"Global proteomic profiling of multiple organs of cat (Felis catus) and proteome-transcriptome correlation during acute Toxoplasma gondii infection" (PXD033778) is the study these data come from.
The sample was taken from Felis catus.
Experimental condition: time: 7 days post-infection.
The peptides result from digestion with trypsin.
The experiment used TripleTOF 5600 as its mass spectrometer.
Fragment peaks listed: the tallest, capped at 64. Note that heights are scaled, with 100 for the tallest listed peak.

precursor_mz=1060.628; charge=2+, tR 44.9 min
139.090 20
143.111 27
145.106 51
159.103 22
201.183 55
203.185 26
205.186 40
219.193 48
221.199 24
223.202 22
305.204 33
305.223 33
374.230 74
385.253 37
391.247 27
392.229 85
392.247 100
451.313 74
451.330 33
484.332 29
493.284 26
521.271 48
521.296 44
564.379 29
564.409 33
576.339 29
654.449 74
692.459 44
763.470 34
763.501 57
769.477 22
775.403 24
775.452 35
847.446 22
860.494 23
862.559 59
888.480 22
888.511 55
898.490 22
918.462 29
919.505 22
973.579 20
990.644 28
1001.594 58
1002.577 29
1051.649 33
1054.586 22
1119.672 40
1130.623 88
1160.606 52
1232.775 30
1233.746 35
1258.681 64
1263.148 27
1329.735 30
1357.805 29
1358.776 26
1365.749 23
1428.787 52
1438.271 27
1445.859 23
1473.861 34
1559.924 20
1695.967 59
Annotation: {"451.31": "y1", "564.41": "y2", "692.46": "y3", "763.50": "y4", "862.56": "y5", "990.64": "y6", "1119.67": "y7", "1232.78": "y8", "392.25": "b1", "576.34": "b3", "888.51": "b6", "1001.59": "b7", "1130.62": "b8", "1258.68": "b9", "1428.79": "b11"}
Top hit: [iTRAQ8plex]-SPSAQLLEQVAQLK[iTRAQ8plex]
Certainty: near certain, 99%
Formula: C80[13C]14H162N24[15N]2O28 | Monoisotopic mass: 2119.2462 Da | Bonds covered: 10 of 13 | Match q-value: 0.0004 | Protein match: Dynactin subunit 1 (DCTN1, A0ABI7YC85) | Protein positions: 1181-1194 | Taxon: Felis catus | Neutral mass: 2119.241 Da | Order not fixed by the main ion series: P2-S3, A4-L6